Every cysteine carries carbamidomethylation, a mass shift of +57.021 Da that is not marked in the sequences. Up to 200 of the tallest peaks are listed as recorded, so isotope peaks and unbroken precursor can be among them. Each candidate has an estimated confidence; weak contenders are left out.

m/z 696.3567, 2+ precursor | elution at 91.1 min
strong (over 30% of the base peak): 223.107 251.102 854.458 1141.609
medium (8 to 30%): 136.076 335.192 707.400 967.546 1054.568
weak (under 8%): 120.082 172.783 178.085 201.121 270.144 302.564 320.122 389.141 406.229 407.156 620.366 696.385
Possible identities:
1. SYSSIFSTLASTK	0.99
Mods: none
Chemical formula: C62H98N14O22
Precursor mass error: +0.6 ppm
Matched intensity: 92%
Cleavages seen: 8 of 12
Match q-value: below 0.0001
Source protein: Class 1b ribonucleoside-diphosphate reductase subunit beta (nrdF, A0ACD4B3N1)
Position in protein: 110-122
Order taken from the database: S1-Y2, T8-L9, S11-K13
What each peak is: {"223.107": "a(2)", "854.458": "y(8)", "251.102": "b(2)", "1141.609": "y(11)", "707.400": "y(7)", "136.076": "Imm-Y", "335.192": "y(3)", "1054.568": "y(10)", "967.546": "y(9)", "620.366": "y(6)", "407.156": "b(4)-18", "320.122": "b(3)-18", "406.229": "y(4)", "120.082": "Imm-F", "201.121": "SI internal"}

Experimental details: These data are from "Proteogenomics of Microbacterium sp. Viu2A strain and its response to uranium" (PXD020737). Sample from Microbacterium sp. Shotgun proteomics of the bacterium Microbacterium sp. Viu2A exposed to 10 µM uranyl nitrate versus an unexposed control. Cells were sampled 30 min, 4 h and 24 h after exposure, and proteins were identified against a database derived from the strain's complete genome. Sample details: strain: Viu2A. For digestion, trypsin was used. MS used: Q Exactive HF.